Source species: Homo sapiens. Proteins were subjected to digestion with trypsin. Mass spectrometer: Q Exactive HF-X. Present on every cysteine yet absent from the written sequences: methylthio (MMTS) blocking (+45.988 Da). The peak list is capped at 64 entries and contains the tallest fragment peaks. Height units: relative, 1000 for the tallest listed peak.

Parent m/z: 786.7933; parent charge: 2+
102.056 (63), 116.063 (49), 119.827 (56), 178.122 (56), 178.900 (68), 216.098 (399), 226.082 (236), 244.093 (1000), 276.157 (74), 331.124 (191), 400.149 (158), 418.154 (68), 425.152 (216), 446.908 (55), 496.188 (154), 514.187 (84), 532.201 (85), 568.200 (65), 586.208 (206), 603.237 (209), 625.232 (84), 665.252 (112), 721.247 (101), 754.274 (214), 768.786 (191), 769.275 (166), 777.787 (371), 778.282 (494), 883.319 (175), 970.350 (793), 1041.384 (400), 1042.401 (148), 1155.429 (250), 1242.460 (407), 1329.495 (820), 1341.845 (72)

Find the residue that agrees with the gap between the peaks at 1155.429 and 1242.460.
The residue matching the gap of 87.031 is serine (S), residue mass 87.032.

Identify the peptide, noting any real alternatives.
NESSNASEEEACEK
Estimated confidence: almost certain, 99%

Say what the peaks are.
276.157 y2
425.152 y3
496.188 y4
625.232 y5
754.274 y6
883.319 y7
970.350 y8
1041.384 y9
1155.429 y10
1242.460 y11
1329.495 y12
665.252 y12^2+
244.093 b2
331.124 b3
418.154 b4
532.201 b5
603.237 b6
226.082 b2-H2O
400.149 b4-H2O
514.187 b5-H2O
586.208 b6-NH3
216.098 a2
777.787 precursor-H2O^2+
778.282 precursor-NH3^2+
102.056 immonium E